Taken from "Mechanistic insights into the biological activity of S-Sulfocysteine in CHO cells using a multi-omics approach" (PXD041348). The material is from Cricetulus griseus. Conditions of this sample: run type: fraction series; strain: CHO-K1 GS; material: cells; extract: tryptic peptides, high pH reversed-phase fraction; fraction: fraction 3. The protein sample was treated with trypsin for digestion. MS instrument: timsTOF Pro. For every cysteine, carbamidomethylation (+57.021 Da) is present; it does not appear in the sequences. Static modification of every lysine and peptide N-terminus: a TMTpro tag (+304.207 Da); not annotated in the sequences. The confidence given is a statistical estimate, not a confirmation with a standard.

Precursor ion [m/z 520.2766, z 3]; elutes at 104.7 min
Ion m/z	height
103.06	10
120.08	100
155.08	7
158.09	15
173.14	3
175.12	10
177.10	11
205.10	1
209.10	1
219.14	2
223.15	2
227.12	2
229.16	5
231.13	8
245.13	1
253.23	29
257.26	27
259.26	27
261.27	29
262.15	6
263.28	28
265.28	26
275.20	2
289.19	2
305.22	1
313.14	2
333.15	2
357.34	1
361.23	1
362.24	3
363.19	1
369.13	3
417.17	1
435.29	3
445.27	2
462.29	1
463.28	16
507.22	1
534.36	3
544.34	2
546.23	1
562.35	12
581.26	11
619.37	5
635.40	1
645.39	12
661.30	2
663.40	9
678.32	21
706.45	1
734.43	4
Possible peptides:
1. GTVTAFPGFDSR - 99%
Mass error: -2.1 ppm
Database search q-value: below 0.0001
Measured neutral mass: 1557.808 Da
Ions assigned:
120.08  imm(F)
678.32  y6
463.28  b2
158.09  y1-17
562.35  b3
645.39  b4-18
581.26  y5
175.12  y1
663.40  b4
262.15  y2
734.43  b5
362.24  b1
534.36  a3
435.29  a2
445.27  b2-18
544.34  b3-18
661.30  y6-17
635.40  a4
417.17  int(PGFD)
507.22  y4-17
245.13  y2-17